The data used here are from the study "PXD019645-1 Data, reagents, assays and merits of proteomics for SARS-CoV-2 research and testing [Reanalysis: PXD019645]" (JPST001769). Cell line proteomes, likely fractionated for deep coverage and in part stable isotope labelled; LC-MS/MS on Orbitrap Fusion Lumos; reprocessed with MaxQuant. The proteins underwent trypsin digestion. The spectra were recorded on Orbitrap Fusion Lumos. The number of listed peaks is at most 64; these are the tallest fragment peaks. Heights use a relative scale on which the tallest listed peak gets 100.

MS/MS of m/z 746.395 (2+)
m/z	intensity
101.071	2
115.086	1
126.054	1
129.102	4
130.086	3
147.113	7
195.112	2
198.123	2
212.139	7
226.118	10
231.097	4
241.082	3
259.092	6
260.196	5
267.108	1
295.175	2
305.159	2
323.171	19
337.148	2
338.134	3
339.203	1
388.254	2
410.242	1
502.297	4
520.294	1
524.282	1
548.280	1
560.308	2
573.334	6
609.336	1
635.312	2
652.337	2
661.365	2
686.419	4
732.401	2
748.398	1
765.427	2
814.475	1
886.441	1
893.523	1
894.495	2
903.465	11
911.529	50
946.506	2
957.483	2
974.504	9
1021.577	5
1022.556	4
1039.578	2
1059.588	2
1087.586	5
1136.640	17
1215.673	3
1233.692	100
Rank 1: EEPPQPQLANGALK
Estimated confidence: very high
Molecular formula: C65H106N18O22
Calculated monoisotopic mass: 1490.7729 Da
Share of listed intensity explained: 80%
Bonds covered: 11 of 13
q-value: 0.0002
Measured neutral mass: 1490.775 Da
Residues whose order the peaks leave open: G11-A12
Matched peaks: y12 1233.69; y9 911.53; internal-PPQ 323.17; y11 1136.64; internal-PQ 226.12; y1 147.11; b2 259.09; y6 573.33; y2 260.20; y7 686.42; a2 231.10; y10-NH3 1022.56; y1-H2O 129.10; y5 502.30; y1-NH3 130.09; b3-H2O 338.13; b2-H2O 241.08; y9-NH3 894.50; y4 388.25; internal-PQ-CO 198.12; Q immonium 101.07; internal-PPQPQL 661.37; internal-PP 195.11; y11-NH3++ 560.31; y10 1039.58; internal-PQL 339.20; internal-PPQPQ 548.28; y8 814.48; internal-PQLAN 524.28; y10++ 520.29; internal-PQLA 410.24